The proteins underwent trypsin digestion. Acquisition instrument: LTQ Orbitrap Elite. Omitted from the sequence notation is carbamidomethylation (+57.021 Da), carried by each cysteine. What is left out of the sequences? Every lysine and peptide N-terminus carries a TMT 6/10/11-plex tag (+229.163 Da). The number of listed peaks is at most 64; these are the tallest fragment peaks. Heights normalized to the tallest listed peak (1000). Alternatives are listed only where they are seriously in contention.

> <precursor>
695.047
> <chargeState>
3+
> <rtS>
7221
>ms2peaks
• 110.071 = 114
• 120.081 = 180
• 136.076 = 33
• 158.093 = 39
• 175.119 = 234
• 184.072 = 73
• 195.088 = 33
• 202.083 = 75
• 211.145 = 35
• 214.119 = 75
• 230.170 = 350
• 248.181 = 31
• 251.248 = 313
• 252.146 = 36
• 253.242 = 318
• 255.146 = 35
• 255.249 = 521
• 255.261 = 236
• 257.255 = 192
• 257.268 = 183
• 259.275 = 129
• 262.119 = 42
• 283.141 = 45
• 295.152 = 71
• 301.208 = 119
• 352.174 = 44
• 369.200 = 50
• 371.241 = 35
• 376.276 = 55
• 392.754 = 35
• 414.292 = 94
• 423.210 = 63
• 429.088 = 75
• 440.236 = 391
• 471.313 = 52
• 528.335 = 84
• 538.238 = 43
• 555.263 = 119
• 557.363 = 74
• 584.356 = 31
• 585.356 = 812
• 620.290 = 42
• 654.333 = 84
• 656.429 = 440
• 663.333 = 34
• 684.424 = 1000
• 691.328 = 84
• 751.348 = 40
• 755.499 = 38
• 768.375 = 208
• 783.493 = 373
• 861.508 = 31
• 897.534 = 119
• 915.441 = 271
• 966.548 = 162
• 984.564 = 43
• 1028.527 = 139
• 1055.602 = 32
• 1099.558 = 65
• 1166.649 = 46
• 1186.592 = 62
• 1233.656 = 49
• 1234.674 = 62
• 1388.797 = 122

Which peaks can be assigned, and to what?
y1 175.119, y3 369.200, y4 440.236, y5 555.263, y6 654.333, y7 768.375, y8 915.441, y9 1028.527, y10 1099.558, y11 1186.592, b1 301.208, b2 414.292, b3 471.313, b4 528.335, b5 585.356, b6 684.424, b7 783.493, b8 897.534, b9 984.564, b10 1055.602, y1-NH3 158.093, y2-NH3 295.152, y3-NH3 352.174, y4-NH3 423.210, y5-NH3 538.238, y7-NH3 751.348, b9-H2O 966.548, a5 557.363, a6 656.429, a7 755.499, internal-NS-H2O 184.072, internal-GH 195.088, internal-NS 202.083, internal-VN 214.119, internal-FN 262.119, imm. H 110.071, imm. F 120.081, tag ion 230.170

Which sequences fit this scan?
{"AIGGGVVNSALFNVDAGHR": "very strong"}

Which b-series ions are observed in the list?
b1, b2, b3, b4, b5, b6, b7, b8, b9 and b10.

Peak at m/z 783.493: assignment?
The ion b7 gives the peak at m/z 783.493; it corresponds to the first 7 residues (AIGGGVV), charge 1+.

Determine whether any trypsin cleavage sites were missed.
No missed sites.